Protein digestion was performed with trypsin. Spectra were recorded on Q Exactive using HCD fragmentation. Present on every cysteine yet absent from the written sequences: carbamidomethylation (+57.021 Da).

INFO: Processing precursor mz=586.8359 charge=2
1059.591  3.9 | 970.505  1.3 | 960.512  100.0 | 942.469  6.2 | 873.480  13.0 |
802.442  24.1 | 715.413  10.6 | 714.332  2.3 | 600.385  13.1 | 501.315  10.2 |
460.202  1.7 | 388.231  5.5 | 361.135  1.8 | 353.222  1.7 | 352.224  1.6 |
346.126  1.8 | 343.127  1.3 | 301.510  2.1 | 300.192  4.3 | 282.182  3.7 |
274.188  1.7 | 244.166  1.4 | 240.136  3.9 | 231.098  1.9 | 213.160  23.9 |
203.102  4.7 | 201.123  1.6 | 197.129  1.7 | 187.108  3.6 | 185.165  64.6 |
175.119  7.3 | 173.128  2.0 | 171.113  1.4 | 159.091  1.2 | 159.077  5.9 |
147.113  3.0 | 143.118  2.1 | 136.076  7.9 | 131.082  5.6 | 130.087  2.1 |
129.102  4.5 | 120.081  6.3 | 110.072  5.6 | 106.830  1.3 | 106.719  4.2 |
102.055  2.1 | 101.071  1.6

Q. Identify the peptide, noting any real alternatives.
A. LVSASDVLNVR [high, 99%]

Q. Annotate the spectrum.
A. y1 (175.119), y2 (274.188), y3 (388.231), y4 (501.315), y5 (600.385), y6 (715.413), y7 (802.442), y8 (873.480), y9 (960.512), y10 (1059.591), b2 (213.160), b3 (300.192), b3-H2O (282.182), b4-H2O (353.222), a2 (185.165), internal-SA-CO (131.082), internal-SA (159.077), internal-VS (187.108), internal-SASD (361.135)

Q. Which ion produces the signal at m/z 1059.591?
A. Ion: y10. m/z: 1059.591. Corresponds to the last 10 residues (VSASDVLNVR), charge 1+.